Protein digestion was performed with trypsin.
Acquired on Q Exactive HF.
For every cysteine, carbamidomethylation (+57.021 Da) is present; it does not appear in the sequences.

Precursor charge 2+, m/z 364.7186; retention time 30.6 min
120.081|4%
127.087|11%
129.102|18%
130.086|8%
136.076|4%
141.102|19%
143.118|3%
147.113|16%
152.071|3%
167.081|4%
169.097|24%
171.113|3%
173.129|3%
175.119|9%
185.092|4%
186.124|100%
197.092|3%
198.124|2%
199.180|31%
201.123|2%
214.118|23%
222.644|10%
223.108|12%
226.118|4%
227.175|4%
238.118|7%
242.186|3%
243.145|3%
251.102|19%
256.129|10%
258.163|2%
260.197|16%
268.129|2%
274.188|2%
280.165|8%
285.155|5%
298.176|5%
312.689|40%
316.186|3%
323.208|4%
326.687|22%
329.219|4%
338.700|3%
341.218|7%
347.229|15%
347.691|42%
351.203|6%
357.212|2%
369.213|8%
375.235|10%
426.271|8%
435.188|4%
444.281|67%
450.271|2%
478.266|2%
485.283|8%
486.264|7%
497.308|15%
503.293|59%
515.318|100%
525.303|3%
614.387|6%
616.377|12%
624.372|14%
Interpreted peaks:
186.124  a2
515.318  y5
444.281  y4
169.097  int AP
214.118  b2
141.102  int AP-CO
129.102  y1-H2O
260.197  y2
147.113  y1
497.308  y5-H2O
347.229  y3
256.129  int APS
222.644  y4 2+
369.213  int APSL
130.086  y1-NH3
426.271  y4-H2O
280.165  int PSL-H2O
238.118  int APS-H2O
614.387  y6
285.155  b3
298.176  int PSL
167.081  int PS-H2O
185.092  int PS
329.219  y3-H2O
197.092  b2-NH3
242.186  y2-H2O
173.129  int SL-CO
143.118  int VA-CO
171.113  int VA
268.129  b3-NH3
201.123  int SL
258.163  y5 2+
Shortlist:
- NVAPSLK [very strong]
Modified residues: none
Formula: C32H57N9O10
Explained intensity: 59%
Bonds covered: 6 of 6
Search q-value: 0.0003
Precursor neutral mass: 727.423 Da